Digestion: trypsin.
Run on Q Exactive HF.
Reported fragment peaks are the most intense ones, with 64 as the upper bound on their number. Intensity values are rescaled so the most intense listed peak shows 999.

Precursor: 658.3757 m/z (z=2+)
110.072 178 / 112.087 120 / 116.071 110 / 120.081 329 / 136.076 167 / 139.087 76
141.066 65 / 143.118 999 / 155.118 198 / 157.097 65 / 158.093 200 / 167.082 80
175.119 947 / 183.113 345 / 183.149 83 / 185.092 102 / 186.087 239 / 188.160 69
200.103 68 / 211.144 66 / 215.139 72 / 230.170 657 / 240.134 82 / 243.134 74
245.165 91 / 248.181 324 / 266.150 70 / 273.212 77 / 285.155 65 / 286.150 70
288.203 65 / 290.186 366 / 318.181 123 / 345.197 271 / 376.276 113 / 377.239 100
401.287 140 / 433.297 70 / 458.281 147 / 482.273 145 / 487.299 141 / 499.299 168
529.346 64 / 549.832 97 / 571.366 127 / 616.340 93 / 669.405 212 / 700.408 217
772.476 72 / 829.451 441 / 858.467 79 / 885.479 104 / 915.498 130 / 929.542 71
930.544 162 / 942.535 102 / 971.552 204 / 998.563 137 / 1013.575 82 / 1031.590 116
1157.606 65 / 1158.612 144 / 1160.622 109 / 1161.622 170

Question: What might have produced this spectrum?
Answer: [TMT6plex]-DLLEEIAQR
Certainty: almost certain
Also possible: none

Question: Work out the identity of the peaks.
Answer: 112.087 Imm-R-NH3, 158.093 y1-NH3, 175.119 y1, 230.170 intact tag, 286.150 y2-NH3, 345.197 b1, 458.281 b2, 487.299 y4, 571.366 b3, 616.340 y5, 700.408 b4, 829.451 b5, 858.467 y7, 942.535 b6, 971.552 y8, 1013.575 b7

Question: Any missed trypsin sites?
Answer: There are none.

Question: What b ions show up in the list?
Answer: b1, b2, b3, b4, b5, b6 and b7.

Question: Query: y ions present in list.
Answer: y1, y4, y5, y7 and y8.